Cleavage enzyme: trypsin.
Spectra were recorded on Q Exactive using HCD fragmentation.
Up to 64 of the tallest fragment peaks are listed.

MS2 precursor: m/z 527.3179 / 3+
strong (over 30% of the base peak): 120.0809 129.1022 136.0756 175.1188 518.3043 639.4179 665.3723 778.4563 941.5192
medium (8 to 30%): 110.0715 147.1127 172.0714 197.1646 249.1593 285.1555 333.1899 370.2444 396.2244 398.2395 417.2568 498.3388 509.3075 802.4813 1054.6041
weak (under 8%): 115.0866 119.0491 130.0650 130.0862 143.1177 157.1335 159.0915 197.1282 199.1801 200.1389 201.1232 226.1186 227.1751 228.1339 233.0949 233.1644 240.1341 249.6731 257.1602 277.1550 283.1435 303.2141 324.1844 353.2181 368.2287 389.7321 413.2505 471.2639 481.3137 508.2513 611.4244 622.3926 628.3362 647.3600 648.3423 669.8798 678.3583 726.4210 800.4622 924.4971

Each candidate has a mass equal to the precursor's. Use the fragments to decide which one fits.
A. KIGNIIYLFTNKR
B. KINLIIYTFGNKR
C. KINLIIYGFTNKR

A. Matched b and y ions: 16 for A, 5 for B and 8 for C.

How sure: almost certain, 99%
Ion assignments: 175.1188 = y(1), 303.2141 = y(2), 417.2568 = y(3), 518.3043 = y(4), 665.3723 = y(5), 333.1899 = y(5)++, 778.4563 = y(6), 389.7321 = y(6)++, 941.5192 = y(7), 471.2639 = y(7)++, 1054.6041 = y(8), 669.8798 = y(11)++, 726.4210 = y(12)++, 413.2505 = b(4), 639.4179 = b(6), 802.4813 = b(7), 647.3600 = y(5)-H2O, 648.3423 = y(5)-NH3, 324.1844 = y(5)-H2O++, 924.4971 = y(7)-NH3, 396.2244 = b(4)-NH3, 509.3075 = b(5)-NH3, 622.3926 = b(6)-NH3, 611.4244 = a(6), 172.0714 = int GN, 199.1801 = int II-CO, 200.1389 = int NI-CO, 227.1751 = int II, 228.1339 = int NI, 249.1593 = int IY-CO, 277.1550 = int IY, 285.1555 = int IGN, 398.2395 = int IGNI, 120.0809 = imm F, 136.0756 = imm Y